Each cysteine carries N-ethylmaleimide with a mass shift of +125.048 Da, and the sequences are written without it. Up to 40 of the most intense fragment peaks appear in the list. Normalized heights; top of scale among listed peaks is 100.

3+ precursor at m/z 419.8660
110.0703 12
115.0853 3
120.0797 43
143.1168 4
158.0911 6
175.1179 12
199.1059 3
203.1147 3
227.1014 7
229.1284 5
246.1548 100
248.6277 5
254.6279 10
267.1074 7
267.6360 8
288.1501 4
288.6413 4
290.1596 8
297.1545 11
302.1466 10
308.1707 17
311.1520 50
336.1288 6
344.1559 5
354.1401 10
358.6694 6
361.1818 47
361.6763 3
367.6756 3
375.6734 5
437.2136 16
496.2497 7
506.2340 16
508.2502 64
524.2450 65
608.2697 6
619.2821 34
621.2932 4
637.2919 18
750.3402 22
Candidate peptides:
- GIHESPEFDAR, confident, 99%
Modifications: none
Formula: C54H80N16O19
Monoisotopic mass: 1256.5786 Da
Error: -1.9 ppm
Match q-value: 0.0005
Measured neutral mass: 1256.576 Da
Residues the ladder does not order: G1-H3
Peak identities:
110.0703 12 immonium H
115.0853 3 unassigned
120.0797 43 immonium F
143.1168 4 a2
158.0911 6 y1-17
175.1179 12 y1
199.1059 3 int. PE-28
203.1147 3 unassigned
227.1014 7 int. PE
229.1284 5 y2-17
246.1548 100 y2
248.6277 5 unassigned
254.6279 10 y4^2+
267.1074 7 int. HE
267.6360 8 unassigned
288.1501 4 unassigned
288.6413 4 unassigned
290.1596 8 b3-18
297.1545 11 unassigned
302.1466 10 b6-18^2+
308.1707 17 b3
311.1520 50 b6^2+
336.1288 6 int. HES-18
344.1559 5 y3-17
354.1401 10 int. HES
358.6694 6 y6-18^2+
361.1818 47 y3
361.6763 3 unassigned
367.6756 3 y6^2+
375.6734 5 b7^2+
437.2136 16 b4
496.2497 7 a5
506.2340 16 b5-18
508.2502 64 y4
524.2450 65 b5
608.2697 6 unassigned
619.2821 34 y5-18
621.2932 4 b6
637.2919 18 y5
750.3402 22 b7

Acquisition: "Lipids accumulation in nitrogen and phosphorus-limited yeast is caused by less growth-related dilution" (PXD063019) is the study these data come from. The study covers Yarrowia lipolytica and Rhodotorula toruloides. Sample details: strain: IFO0880; material: cells; method: label-free data-dependent acquisition, Orbitrap Fusion Lumos. Digestion: trypsin. Fragmentation by HCD.